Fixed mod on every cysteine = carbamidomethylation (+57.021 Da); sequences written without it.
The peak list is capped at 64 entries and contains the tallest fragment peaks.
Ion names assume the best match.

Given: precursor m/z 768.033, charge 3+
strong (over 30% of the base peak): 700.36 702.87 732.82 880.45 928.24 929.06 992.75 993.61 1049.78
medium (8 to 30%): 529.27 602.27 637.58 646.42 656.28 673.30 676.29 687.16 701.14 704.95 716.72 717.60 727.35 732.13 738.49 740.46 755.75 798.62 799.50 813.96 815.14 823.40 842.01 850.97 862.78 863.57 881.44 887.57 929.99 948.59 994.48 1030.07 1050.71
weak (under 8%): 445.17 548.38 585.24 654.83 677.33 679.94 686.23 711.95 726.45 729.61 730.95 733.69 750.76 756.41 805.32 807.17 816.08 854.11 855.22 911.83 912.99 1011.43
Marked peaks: 529.27 = y5; 585.24 = b6-NH3; 602.27 = b6; 646.42 = b13²⁺; 656.28 = b7-NH3; 673.30 = b7; 676.29 = y6; 677.33 = y6 13C; 711.95 = b14²⁺; 740.46 = b15²⁺; 813.96 = b16²⁺; 823.40 = y7; 850.97 = y16²⁺; 880.45 = y8; 887.57 = b17²⁺; 1011.43 = y9
ID: ATIANMAPEYGATMGFFPVDAK (90%)
PTMs: none
Intensity explained: 20%
Cleavages seen: 7 of 21
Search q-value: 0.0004
Measured neutral mass: 2301.077 Da

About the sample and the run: Only two runs are present: one labelled as a control and one labelled 'PDSSalt', probably a salt treatment or a different sample type. Digestion: trypsin. These are CID spectra. Low-resolution MS/MS; allow 0.5 m/z on fragment masses.